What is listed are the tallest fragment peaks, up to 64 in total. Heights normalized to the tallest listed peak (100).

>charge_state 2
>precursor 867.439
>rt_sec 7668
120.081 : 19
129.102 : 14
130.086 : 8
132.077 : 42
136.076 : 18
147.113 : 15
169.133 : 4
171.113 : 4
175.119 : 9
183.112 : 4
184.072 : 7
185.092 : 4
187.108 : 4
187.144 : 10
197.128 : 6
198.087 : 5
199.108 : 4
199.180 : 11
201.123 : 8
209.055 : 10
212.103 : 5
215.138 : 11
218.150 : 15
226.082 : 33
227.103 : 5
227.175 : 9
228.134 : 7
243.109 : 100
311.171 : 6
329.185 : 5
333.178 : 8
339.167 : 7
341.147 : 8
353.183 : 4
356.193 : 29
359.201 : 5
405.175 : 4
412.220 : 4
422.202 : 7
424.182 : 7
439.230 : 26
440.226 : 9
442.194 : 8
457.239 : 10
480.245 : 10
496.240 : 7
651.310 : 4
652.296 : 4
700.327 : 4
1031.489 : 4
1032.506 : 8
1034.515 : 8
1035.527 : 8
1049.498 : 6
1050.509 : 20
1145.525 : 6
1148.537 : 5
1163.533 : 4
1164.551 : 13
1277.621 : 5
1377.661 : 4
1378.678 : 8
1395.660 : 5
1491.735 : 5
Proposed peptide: NQLTINP[Oxidation]ENTIFDAK
Probability: 70%
Other contenders: another sequence or form, 30%
Interpreted peaks: 120.081 [F immonium], 129.102 [y(1)-H2O], 130.086 [y(1)-NH3], 147.113 [y(1)], 187.144 [internal-LT-CO], 197.128 [internal-LT-H2O], 201.123 [y(2)-NH3], 215.138 [internal-LT], 218.150 [y(2)], 226.082 [b(2)-NH3], 228.134 [internal-IN], 243.109 [b(2)], 311.171 [internal-TIN-H2O], 329.185 [internal-TIN], 333.178 [y(3)], 339.167 [b(3)-NH3], 356.193 [b(3)], 439.230 [b(4)-H2O], 457.239 [b(4)], 480.245 [y(4)], 1032.506 [y(9)-H2O], 1050.509 [y(9)], 1164.551 [y(10)], 1378.678 [y(12)]

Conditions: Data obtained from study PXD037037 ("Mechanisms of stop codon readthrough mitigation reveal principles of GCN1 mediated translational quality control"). Organisms in this study: Caenorhabditis elegans and Homo sapiens. enzyme=trypsin. Setup: Q Exactive HF, HCD.